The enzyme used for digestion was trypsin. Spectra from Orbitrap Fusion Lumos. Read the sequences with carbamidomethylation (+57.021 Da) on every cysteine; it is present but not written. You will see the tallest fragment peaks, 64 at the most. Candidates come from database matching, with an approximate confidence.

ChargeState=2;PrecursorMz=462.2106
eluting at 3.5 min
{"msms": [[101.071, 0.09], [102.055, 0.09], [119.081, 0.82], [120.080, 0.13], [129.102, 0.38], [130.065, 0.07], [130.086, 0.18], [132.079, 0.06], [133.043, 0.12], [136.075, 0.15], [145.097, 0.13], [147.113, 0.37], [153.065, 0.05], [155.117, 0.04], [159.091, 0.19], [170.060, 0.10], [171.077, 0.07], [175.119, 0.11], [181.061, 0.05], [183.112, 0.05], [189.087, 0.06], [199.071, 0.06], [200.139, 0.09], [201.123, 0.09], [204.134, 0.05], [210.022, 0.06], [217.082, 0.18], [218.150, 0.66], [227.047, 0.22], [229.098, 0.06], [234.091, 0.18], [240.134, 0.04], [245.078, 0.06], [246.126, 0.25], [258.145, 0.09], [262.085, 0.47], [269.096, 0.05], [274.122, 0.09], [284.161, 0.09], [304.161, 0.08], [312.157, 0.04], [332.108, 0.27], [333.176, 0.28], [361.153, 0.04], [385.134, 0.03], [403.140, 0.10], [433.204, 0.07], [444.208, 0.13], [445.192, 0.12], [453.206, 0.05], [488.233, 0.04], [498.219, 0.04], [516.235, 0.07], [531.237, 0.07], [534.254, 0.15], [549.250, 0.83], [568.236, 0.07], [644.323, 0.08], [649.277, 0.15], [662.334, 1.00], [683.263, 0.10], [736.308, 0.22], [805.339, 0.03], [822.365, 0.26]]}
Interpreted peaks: 147.113 -> y1 +K, 218.150 -> y2 +A, 333.176 -> y3 +D, 549.250 -> y5 +SE, 662.334 -> y6 +L, 822.365 -> y7 +C, 262.085 -> b2 +TC, 129.102 -> y1-H2O, 130.086 -> y1-NH3, 200.139 -> y2-H2O, 201.123 -> y2-NH3, 444.208 -> y4-H2O, 445.192 -> y4-NH3, 531.237 -> y5-H2O, 644.323 -> y6-H2O, 805.339 -> y7-NH3, 234.091 -> a2, 453.206 -> prec-H2O^2+, 189.087 -> internal-SE-CO, 199.071 -> internal-SE-H2O, 217.082 -> internal-SE, 245.078 -> internal-ED, 246.126 -> internal-CL-CO, 274.122 -> internal-CL, 332.108 -> internal-SED, 361.153 -> internal-CLS, 102.055 -> Imm-E, 133.043 -> Imm-C(cam)
Interpretation: TCLSEDAK - 99%
Modified residues: only the fixed ones
Molecular formula: C36H62N10O16S
Calculated mass: 922.4066 Da
Mass error: +0.1 ppm
Explained intensity: 62%
Precursor neutral mass: 922.407 Da
Residues the ladder does not order: S4-E5